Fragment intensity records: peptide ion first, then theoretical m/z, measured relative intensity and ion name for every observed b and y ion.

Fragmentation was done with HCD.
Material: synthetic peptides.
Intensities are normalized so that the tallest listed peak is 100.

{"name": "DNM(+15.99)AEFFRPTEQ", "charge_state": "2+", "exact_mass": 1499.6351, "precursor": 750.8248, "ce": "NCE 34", "peaks": [[147.076, 28, "y1"], [230.077, 49, "b2"], [276.119, 7, "y2"], [377.113, 75, "b3"], [377.167, 5, "y3"], [448.150, 14, "b4"], [474.219, 41, "y4"], [577.192, 5, "b5"], [630.321, 53, "y5"], [636.290, 1, "y10++"], [724.261, 2, "b6"], [777.389, 65, "y6"], [924.457, 100, "y7"], [1027.430, 7, "b8"], [1053.500, 62, "y8"], [1124.537, 59, "y9"], [1225.531, 1, "b10"], [1271.573, 2, "y10"], [1354.573, 1, "b11"]]}

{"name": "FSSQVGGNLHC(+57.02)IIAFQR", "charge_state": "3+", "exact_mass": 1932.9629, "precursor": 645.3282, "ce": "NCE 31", "peaks": [[175.119, 12, "y1"], [235.108, 31, "b2"], [303.178, 6, "y2"], [322.140, 1, "b3"], [450.198, 6, "b4"], [521.283, 26, "y4"], [522.774, 18, "y8++"], [549.267, 5, "b5"], [579.316, 7, "y9++"], [634.367, 19, "y5"], [636.338, 7, "y10++"], [664.848, 11, "y11++"], [693.359, 100, "y12++"], [742.893, 72, "y13++"], [747.451, 13, "y6"], [806.922, 8, "y14++"], [850.438, 35, "y15++"], [890.437, 3, "b9"], [893.954, 18, "y16++"], [907.482, 30, "y7"], [1044.541, 18, "y8"], [1157.625, 3, "y9"], [1328.689, 2, "y11"], [1385.711, 6, "y12"], [1484.779, 2, "y13"]]}

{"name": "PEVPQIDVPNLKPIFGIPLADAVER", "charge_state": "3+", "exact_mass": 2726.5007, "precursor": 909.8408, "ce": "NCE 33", "peaks": [[175.119, 12, "y1"], [227.103, 100, "b2"], [326.171, 40, "b3"], [435.738, 4, "y8++"], [589.294, 5, "y5"], [763.440, 9, "y14++"], [779.393, 9, "b7"], [870.468, 58, "y8"], [878.462, 11, "b8"], [925.530, 22, "y17++"], [975.065, 8, "y18++"], [1032.578, 8, "y19++"], [1040.573, 15, "y10"], [1187.642, 13, "y11"], [1201.676, 30, "y22++"], [1300.726, 5, "y12"], [1397.779, 63, "y13"], [1850.053, 6, "y17"]]}

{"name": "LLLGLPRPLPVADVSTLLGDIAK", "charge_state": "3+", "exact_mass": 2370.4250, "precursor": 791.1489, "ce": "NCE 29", "peaks": [[147.113, 18, "y1"], [218.150, 15, "y2"], [227.175, 85, "b2"], [331.234, 14, "y3"], [340.259, 11, "b3"], [397.281, 35, "b4"], [446.261, 12, "y4"], [503.282, 47, "y5"], [510.365, 22, "b5"], [616.366, 48, "y6"], [699.896, 10, "y14++"], [727.958, 8, "b14++"], [729.451, 21, "y7"], [830.498, 35, "y8"], [917.530, 89, "y9"], [931.541, 62, "y18++"], [973.656, 16, "b9"], [1016.594, 90, "y20++"], [1016.599, 90, "y10"], [1073.136, 100, "y21++"], [1129.678, 23, "y22++"], [1202.663, 20, "y12"], [1240.814, 8, "b12"], [1355.841, 24, "b13"]]}